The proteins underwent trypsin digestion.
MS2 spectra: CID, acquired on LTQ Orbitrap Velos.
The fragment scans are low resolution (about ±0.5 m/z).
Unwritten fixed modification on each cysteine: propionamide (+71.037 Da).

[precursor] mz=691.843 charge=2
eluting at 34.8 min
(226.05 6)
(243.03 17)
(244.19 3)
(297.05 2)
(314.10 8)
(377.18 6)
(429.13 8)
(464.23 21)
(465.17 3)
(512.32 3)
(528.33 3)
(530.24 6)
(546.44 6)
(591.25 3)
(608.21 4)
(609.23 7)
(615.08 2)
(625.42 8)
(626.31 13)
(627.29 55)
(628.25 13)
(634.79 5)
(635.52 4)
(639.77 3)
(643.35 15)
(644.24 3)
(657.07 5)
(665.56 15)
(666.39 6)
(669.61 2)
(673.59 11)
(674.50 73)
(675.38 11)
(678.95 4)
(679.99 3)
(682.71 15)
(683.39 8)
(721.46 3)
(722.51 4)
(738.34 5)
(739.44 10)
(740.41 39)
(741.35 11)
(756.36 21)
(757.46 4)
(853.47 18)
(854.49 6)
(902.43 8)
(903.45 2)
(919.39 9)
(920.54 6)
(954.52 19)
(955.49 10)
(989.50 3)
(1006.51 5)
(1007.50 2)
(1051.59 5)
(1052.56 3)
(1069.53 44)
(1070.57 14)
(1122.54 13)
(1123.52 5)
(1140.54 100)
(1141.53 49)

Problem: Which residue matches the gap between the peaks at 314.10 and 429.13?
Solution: The distance between the peaks is 115.03, which fits the residue mass of aspartate (D), 115.03.

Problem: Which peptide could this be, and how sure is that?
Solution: NQADTLIYSTEK [0.99]

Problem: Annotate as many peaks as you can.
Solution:
377.18 y3
464.23 y4
627.29 y5
740.41 y6
853.47 y7
954.52 y8
1069.53 y9
1140.54 y10
634.79 y11 2+
243.03 b2
314.10 b3
429.13 b4
530.24 b5
643.35 b6
756.36 b7
919.39 b8
1006.51 b9
609.23 y5-H2O
1051.59 y9-H2O
1122.54 y10-H2O
226.05 b2-NH3
297.05 b3-NH3
512.32 b5-H2O
626.31 b6-NH3
738.34 b7-H2O
739.44 b7-NH3
902.43 b8-NH3
989.50 b9-NH3
682.71 precursor-H2O 2+
465.17 y4 isotope
628.25 y5 isotope
644.24 b6 isotope
741.35 y6 isotope
757.46 b7 isotope
854.49 y7 isotope
903.45 b8-NH3 isotope
920.54 b8 isotope
955.49 y8 isotope
1007.50 b9 isotope
1070.57 y9 isotope
1141.53 y10 isotope